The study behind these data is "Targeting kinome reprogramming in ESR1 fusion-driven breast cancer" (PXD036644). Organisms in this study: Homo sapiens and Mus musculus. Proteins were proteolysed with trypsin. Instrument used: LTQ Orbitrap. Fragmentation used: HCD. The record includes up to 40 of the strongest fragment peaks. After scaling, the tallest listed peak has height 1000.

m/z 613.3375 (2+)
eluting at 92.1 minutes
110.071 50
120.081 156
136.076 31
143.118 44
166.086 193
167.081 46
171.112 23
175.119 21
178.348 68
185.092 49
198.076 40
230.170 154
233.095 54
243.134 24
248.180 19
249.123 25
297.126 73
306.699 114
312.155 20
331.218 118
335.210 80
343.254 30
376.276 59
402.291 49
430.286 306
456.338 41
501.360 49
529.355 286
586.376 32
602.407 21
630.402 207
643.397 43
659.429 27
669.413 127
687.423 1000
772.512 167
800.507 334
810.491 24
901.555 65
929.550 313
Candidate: (tmt)-TVVTGIEMF (prob. 99%)
Formula: C53[13C]4H93N10[15N]O16S | Precursor mass error: -1.8 ppm | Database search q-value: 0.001 | Measured neutral mass: 1224.660 Da
What each peak is:
166.086,y1
297.126,y2
331.218,b1
430.286,b2
529.355,b3
630.402,b4
687.423,b5
800.507,b6
929.550,b7
669.413,b5-H2O
402.291,a2
501.360,a3
602.407,a4
659.429,a5
772.512,a6
901.555,a7
143.118,internal GI-CO
171.112,internal GI
243.134,internal IE
120.081,immonium F
230.170,cleaved tag